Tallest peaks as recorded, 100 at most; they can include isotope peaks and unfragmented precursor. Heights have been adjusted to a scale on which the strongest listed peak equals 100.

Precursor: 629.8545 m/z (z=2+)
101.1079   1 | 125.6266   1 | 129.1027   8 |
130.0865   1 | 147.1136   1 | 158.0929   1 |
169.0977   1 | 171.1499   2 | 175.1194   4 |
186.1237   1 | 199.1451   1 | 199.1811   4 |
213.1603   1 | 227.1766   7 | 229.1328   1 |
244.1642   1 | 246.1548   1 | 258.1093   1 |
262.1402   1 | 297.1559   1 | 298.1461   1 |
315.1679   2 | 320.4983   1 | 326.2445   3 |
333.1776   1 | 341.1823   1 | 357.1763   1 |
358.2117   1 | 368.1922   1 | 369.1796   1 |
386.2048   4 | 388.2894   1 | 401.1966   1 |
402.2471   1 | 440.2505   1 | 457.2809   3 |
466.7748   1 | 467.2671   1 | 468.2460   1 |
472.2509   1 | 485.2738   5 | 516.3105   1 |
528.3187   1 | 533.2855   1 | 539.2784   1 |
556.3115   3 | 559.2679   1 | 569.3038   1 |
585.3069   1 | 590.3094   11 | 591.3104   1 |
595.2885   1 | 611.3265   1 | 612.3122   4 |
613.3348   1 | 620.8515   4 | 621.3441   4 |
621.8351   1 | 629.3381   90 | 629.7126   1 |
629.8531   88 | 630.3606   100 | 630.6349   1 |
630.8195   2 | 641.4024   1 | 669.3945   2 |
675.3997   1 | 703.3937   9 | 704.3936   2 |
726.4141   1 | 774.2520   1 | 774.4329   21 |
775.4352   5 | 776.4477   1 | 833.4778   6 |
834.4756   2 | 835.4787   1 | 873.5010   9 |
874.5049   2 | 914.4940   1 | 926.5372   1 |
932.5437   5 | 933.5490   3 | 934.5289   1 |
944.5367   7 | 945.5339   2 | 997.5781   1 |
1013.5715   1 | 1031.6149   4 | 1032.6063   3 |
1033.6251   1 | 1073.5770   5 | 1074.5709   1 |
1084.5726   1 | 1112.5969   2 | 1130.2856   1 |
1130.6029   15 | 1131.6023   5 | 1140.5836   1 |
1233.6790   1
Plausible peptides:
1. KGEAVALGMGVAR (0.99)
Modified residues: none
Molecular formula: C53H95N17O16S
Calculated mass: 1257.6863 Da
Bond coverage: 11 of 12
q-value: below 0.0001
Protein match: Probable cytosol aminopeptidase (pepA, Q72F03)
Protein positions: 179-191
Order not fixed by the main ion series: G10-V11
Fragment matches: 101.1079 a1, 158.0929 y1-NH3, 169.0977 b2-NH3, 175.1194 y1, 186.1237 b2, 229.1328 y2-NH3, 246.1548 y2, 258.1093 internal GEA, 297.1559 b3-H2O, 315.1679 b3, 357.1763 internal GEAV, 358.2117 a4, 368.1922 b4-H2O, 369.1796 b4-NH3, 386.2048 b4, 402.2471 y4, 457.2809 a5, 467.2671 b5-H2O, 468.2460 b5-NH3, 485.2738 b5, 528.3187 a6, 533.2855 y5, 539.2784 b6-NH3, 556.3115 b6, 590.3094 y6, 591.3104 y6 M+1, 620.8515 parent-H2O++, 621.3441 parent-NH3++, 629.8531 parent++, 630.3606 parent++ M+1, 641.4024 a7, 669.3945 b7, 703.3937 y7, 704.3936 y7 M+1, 726.4141 b8, 774.4329 y8, 775.4352 y8 M+1, 873.5010 y9, 874.5049 y9 M+1, 944.5367 y10, 945.5339 y10 M+1, 1073.5770 y11, 1074.5709 y11 M+1, 1084.5726 b12, 1112.5969 y12-H2O, 1130.6029 y12, 1131.6023 y12 M+1
Probable co-eluting peptide: ILVVGTATDIKK, 2+, precursor 629.40. Ions: 147.1136 y1, 227.1766 b2, 326.2445 b3, 776.4477 y7, 833.4778 y8, 932.5437 y9, 1031.6149 y10

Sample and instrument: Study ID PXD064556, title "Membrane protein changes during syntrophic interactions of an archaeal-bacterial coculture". Organisms in this study: Nitratidesulfovibrio vulgaris str. Hildenborough and Methanococcus maripaludis S2. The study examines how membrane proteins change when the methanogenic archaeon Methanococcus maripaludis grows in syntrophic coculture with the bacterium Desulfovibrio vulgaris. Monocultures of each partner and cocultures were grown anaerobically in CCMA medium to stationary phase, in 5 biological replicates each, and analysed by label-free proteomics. Recorded for this sample: material: whole cells; medium: CCMA medium, anaerobic, 37 °C; time: stationary phase. The digest was prepared with trypsin. Fragmentation by HCD; spectra measured on Orbitrap Exploris 480.